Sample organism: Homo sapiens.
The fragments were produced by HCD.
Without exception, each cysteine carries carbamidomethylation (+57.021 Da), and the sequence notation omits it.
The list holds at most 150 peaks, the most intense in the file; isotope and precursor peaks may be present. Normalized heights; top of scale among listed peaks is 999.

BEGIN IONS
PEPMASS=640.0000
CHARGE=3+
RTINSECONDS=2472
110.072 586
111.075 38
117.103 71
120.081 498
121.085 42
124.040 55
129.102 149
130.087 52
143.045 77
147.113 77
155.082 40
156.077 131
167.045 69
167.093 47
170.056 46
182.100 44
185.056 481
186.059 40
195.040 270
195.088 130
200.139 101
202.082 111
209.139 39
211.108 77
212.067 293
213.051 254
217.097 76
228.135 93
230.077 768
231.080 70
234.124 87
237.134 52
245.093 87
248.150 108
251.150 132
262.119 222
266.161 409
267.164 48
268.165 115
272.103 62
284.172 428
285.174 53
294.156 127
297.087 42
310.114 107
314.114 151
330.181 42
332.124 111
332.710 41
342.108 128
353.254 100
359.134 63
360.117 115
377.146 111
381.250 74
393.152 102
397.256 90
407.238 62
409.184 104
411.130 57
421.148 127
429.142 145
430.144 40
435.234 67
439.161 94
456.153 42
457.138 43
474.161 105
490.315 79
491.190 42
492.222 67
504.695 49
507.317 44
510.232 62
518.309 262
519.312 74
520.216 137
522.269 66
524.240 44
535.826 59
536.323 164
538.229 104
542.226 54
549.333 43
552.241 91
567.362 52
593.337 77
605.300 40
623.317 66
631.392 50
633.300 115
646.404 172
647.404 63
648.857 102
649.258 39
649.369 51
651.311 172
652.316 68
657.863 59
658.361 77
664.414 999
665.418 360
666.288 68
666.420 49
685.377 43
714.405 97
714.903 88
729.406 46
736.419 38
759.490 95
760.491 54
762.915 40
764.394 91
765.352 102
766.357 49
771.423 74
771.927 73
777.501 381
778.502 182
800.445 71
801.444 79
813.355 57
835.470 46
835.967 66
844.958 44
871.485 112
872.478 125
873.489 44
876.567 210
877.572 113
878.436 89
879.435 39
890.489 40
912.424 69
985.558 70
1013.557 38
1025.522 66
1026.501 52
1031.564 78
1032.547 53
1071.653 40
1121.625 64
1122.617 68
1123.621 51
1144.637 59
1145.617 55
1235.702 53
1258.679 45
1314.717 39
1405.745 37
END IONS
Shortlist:
1. DNFNIEDGHVLPGLIHK: 99%
Modifications: none; Elemental formula: C86H132N24O26; Error: +1.9 ppm; Backbone bonds with an ion: 14 of 16; From protein: GDP-L-fucose synthase (GFUS, Q13630); Residues: 178-194; Observed mass: 1916.978 Da; Order not fixed by the main ion series: D1-N2, G13-L14
Identified fragments: 110.072 is imm H; 111.075 is imm H+i; 120.081 is imm F; 121.085 is imm F+i; 129.102 is y_1-H2O; 130.087 is y_1-NH3; 147.113 is y_1; 155.082 is internal PG; 167.093 is internal GH-CO; 195.088 is internal GH; 200.139 is internal NI-CO; 202.082 is a_2; 209.139 is internal HV-CO; 212.067 is b_2-H2O; 213.051 is b_2-NH3; 228.135 is internal NI; 230.077 is b_2; 231.080 is b_2+i; 234.124 is internal NF-CO; 237.134 is internal HV; 251.150 is internal IH; 262.119 is internal NF; 266.161 is y_2-H2O; 267.164 is y_2-H2O+i; 268.165 is internal LPG; 284.172 is y_2; 285.174 is y_2+i; 294.156 is internal GHV; 310.114 is internal DGH; 332.710 is y_6^2; 359.134 is b_3-H2O; 360.117 is b_3-NH3; 377.146 is b_3; 381.250 is internal LPGL; 397.256 is y_3; 407.238 is internal GHVL; 409.184 is internal DGHV; 474.161 is b_4-NH3; 491.190 is b_4; 507.317 is y_9^2; 518.309 is internal PGLIH; 519.312 is internal PGLIH+i; 535.826 is y_10^2; 567.362 is y_5; 593.337 is y_11^2; 648.857 is y_12-H2O^2; 657.863 is y_12^2; 658.361 is y_12^2+i; 664.414 is y_6; 665.418 is y_6+i; 666.420 is y_6+2i; 714.405 is y_13^2; 714.903 is y_13^2+i; 762.915 is y_14-NH3^2; 771.423 is y_14^2; 771.927 is y_14^2+i; 777.501 is y_7; 778.502 is y_7+i; 844.958 is y_15^2; 876.567 is y_8; 877.572 is y_8+i; 1314.717 is y_12